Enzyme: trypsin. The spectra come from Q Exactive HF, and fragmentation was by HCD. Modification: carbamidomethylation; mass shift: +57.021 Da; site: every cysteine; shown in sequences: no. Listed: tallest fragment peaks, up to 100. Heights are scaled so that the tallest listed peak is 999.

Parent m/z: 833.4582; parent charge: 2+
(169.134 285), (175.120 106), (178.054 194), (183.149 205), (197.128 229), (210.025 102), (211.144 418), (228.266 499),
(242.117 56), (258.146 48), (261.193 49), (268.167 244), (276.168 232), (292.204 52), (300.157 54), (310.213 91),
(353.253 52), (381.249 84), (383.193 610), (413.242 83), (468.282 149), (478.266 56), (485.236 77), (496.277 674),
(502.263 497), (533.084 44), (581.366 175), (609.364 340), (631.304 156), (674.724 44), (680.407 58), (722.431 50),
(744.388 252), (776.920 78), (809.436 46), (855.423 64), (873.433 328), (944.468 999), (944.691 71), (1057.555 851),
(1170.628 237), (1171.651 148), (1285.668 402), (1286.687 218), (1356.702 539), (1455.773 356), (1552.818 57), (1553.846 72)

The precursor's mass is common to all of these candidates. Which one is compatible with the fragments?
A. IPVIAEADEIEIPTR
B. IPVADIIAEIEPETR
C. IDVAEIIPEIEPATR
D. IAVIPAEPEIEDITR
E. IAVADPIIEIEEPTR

The answer is IPVADIIAEIEPETR, option B. Matched b and y ion counts: 9 for A, 19 for B, 4 for C, 4 for D and 9 for E.

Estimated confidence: 99%
Annotation:
- 169.134: internal PV-28
- 175.120: y1
- 183.149: a2
- 197.128: internal PV
- 211.144: b2
- 268.167: internal PVA
- 276.168: y2
- 292.204: b3-18
- 300.157: internal ADI
- 310.213: b3
- 353.253: a4
- 381.249: b4
- 383.193: internal PVAD
- 413.242: internal ADII
- 468.282: a5
- 478.266: b5-18
- 485.236: y4-17
- 496.277: b5
- 502.263: y4
- 581.366: a6
- 609.364: b6
- 631.304: y5
- 744.388: y6
- 776.920: y14(2+)
- 855.423: y7-18
- 873.433: y7
- 944.468: y8
- 1057.555: y9
- 1170.628: y10
- 1285.668: y11
- 1356.702: y12
- 1455.773: y13
- 1552.818: y14